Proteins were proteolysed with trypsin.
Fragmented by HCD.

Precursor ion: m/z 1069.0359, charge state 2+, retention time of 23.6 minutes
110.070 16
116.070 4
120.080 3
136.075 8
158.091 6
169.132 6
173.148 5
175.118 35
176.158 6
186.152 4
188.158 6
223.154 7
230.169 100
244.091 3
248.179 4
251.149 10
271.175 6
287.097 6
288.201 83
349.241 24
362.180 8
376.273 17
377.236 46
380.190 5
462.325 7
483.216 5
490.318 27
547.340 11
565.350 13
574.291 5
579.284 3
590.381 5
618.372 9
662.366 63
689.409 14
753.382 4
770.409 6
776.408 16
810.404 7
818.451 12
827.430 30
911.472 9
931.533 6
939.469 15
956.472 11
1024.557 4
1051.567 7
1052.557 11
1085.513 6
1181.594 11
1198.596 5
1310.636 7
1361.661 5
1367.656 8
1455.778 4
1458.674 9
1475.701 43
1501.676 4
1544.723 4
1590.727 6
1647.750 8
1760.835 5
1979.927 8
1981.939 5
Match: (tmt)-FLGN(deam)NYLEEGPVGNDIR
Posterior probability: 99%
Not ruled out: none
Mods: a TMT 6/10/11-plex tag on the N-terminus and deamidation on N4
Elemental formula: C92[13C]4H146N23[15N]O31
Error: -5.5 ppm
Bonds covered: 13 of 16
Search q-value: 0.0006
Measured neutral mass: 2136.057 Da
Matched peaks:
m/z 175.12: y1
m/z 288.20: y2
m/z 574.29: y5
m/z 770.41: y7
m/z 827.43: y8
m/z 956.47: y9
m/z 1085.51: y10
m/z 1198.60: y11
m/z 1361.66: y12
m/z 1475.70: y13
m/z 1590.73: y14
m/z 1647.75: y15
m/z 1760.84: y16
m/z 377.24: b1
m/z 490.32: b2
m/z 547.34: b3
m/z 662.37: b4
m/z 776.41: b5
m/z 939.47: b6
m/z 1052.56: b7
m/z 1181.59: b8
m/z 1310.64: b9
m/z 1367.66: b10
m/z 158.09: y1-NH3
m/z 271.18: y2-NH3
m/z 753.38: y7-NH3
m/z 810.40: y8-NH3
m/z 1458.67: y13-NH3
m/z 349.24: a1
m/z 462.33: a2
m/z 911.47: a6
m/z 1024.56: a7
m/z 287.10: int. GN(deam)N
m/z 483.22: int. PVGND
m/z 120.08: immonium F
m/z 136.08: immonium Y
m/z 230.17: intact tag